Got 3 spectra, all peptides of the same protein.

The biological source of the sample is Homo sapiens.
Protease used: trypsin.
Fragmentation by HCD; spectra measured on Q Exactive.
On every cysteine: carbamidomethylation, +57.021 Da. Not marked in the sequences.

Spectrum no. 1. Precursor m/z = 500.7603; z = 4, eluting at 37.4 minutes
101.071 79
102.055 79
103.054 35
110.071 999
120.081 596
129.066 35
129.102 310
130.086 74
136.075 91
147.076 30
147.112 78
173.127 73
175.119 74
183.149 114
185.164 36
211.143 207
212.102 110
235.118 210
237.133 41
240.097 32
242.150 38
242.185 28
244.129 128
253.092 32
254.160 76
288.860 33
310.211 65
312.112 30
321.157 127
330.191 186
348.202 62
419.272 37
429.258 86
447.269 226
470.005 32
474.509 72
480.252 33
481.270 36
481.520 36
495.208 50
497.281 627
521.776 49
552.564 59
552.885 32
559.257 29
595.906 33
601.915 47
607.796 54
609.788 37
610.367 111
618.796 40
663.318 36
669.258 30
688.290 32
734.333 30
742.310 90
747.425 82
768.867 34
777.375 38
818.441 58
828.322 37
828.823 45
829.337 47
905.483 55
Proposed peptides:
* HPLVPNQGDHSAHLPRPQ (confidence 99%)
Ions assigned:
147.076  y1
244.129  y2
497.281  y4
610.367  y5
747.425  y6
905.483  y8
521.776  y9(2+)
607.796  y11(2+)
777.375  y14(2+)
235.118  b2
348.202  b3
447.269  b4
129.066  y1-18
480.252  y4-17
663.318  y12-17(2+)
768.867  y14-17(2+)
330.191  b3-18
429.258  b4-18
618.796  b12-17(2+)
419.272  a4
183.149  int(PL-28)
211.143  int(PL)
212.102  int(PN)
253.092  int(DH)
254.160  int(PR)
310.211  int(PLV)
101.071  Q immonium
110.071  H immonium

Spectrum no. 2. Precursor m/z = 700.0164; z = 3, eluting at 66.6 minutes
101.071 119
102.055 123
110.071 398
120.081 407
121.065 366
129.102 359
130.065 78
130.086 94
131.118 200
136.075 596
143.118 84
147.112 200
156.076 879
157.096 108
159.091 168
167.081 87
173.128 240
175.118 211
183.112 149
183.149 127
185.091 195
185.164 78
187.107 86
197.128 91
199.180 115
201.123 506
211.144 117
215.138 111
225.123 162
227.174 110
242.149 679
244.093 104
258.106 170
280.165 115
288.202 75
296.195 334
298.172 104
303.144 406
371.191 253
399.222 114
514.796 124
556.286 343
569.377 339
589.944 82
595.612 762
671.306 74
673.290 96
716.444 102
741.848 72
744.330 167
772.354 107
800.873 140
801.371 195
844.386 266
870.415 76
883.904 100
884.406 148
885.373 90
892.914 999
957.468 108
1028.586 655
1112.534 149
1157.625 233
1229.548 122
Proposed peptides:
* LSIPSLTCNPDKTDGPVFH (confidence 99%)
Ions assigned:
156.076  y1
303.144  y2
556.286  y5
671.306  y6
772.354  y7
1112.534  y10
744.330  y13(2+)
800.873  y14(2+)
844.386  y15(2+)
892.914  y16(2+)
595.612  y16(3+)
201.123  b2
883.904  y16-18(2+)
884.406  y16-17(2+)
183.112  b2-18
296.195  b3-18
173.128  a2
157.096  int(PS-28)
167.081  int(PS-18)
183.149  int(IP-28)
185.091  int(PS)
197.128  int(PV)
211.144  int(IP)
215.138  int(LT)
399.222  int(PSLT)
110.071  H immonium
120.081  F immonium
801.371  y14(2+) iso1

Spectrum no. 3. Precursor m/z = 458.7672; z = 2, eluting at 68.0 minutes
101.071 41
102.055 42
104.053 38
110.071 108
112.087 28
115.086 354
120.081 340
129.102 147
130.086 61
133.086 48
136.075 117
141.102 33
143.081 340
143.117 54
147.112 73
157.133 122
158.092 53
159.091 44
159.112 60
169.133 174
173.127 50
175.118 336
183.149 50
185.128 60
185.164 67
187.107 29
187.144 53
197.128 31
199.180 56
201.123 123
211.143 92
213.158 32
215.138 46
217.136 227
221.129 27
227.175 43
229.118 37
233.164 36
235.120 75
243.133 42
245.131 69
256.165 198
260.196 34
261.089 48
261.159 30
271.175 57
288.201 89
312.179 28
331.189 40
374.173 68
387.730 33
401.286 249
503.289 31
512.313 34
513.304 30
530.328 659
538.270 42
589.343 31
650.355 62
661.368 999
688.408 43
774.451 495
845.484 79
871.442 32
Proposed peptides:
* AALMELLR (confidence 99%)
Ions assigned:
175.118  y1
288.201  y2
401.286  y3
530.328  y4
661.368  y5
331.189  y5(2+)
774.451  y6
387.730  y6(2+)
845.484  y7
143.081  b2
256.165  b3
158.092  y1-17
271.175  y2-17
512.313  y4-18
513.304  y4-17
115.086  a2
157.133  int(AL-28)
185.128  int(AL)
199.180  int(LL-28)
215.138  int(EL-28)
217.136  int(LM-28)
227.175  int(LL)
243.133  int(EL)
245.131  int(LM)
261.089  int(ME)
374.173  int(LME)
102.055  E immonium
104.053  M immonium
112.087  R-17 immonium

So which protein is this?
Angiomotin (AMOT, Q4VCS5).

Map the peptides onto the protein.
HPLVPNQGDHSAHLPRPQ (336-353), AALMELLR (658-665), LSIPSLTCNPDKTDGPVFH (1040-1058).

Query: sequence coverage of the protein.
4% (45 of 1084 residues).